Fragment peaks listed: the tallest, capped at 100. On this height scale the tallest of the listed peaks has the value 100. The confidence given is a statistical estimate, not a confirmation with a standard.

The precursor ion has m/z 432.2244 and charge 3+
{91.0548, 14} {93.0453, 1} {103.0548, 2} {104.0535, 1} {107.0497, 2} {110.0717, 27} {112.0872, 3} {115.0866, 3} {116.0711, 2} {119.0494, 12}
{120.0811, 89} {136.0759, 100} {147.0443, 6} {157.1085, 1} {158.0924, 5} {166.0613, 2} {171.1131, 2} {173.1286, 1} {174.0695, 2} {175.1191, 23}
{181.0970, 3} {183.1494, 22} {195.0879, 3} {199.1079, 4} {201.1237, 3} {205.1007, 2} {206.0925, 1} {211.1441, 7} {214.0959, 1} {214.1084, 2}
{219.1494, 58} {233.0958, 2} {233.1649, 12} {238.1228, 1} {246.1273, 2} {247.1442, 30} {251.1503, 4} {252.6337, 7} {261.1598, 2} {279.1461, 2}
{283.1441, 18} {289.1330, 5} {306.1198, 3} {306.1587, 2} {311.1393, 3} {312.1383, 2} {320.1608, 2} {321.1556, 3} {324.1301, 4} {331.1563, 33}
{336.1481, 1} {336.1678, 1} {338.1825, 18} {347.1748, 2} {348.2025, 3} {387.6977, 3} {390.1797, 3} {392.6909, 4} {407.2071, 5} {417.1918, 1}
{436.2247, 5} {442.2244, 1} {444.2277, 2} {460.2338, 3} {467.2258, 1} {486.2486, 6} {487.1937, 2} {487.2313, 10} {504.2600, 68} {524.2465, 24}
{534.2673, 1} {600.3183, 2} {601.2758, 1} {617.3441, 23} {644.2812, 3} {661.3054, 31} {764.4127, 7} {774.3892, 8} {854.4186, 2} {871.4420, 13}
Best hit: YFLPIHGEYR (confident)
Modified residues: none
Chemical formula: C63H87N15O15
Theoretical neutral mass: 1293.6506 Da
Matched intensity: 60%
Backbone bonds with an ion: 8 of 9
Protein: Ribonuclease J 1 (rnj1, Q99V09)
Precursor neutral mass: 1293.651 Da
Residues the ladder does not order: Y1-F2
Ions assigned:
136.0759,immonium Y
120.0811,immonium F
331.1563,y5++
661.3054,y5
110.0717,immonium H
524.2465,y4
175.1191,y1
183.1494,int. LP-CO
283.1441,a2
338.1825,y2
871.4420,y7
233.1649,int. FL-CO
774.3892,y6
211.1441,int. LP
158.0924,y1-NH3
436.2247,y7++
324.1301,int. HGE
251.1503,int. IH
348.2025,int. PIH
195.0879,int. HG
387.6977,y6++
311.1393,b2
321.1556,y2-NH3
306.1198,int. HGE-H2O
644.2812,y5-NH3
112.0872,immonium R-NH3
261.1598,int. FL
487.1937,int. HGEY
854.4186,y7-NH3
534.2673,int. PIHGE
467.2258,y3
157.1085,y1-H2O
Probably co-isolated: VFIPTMR [z=2] - b2 247.1442, y2 306.1587, y3 407.2071, y4 504.2600, y5 617.3441, y6 764.4127

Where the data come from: In terms of species, the sample is from Staphylococcus aureus. The sample: strain: SA191REV (sequence type 239); material: cells; medium: LB. The proteins had been digested by trypsin. These spectra were measured on Q Exactive HF.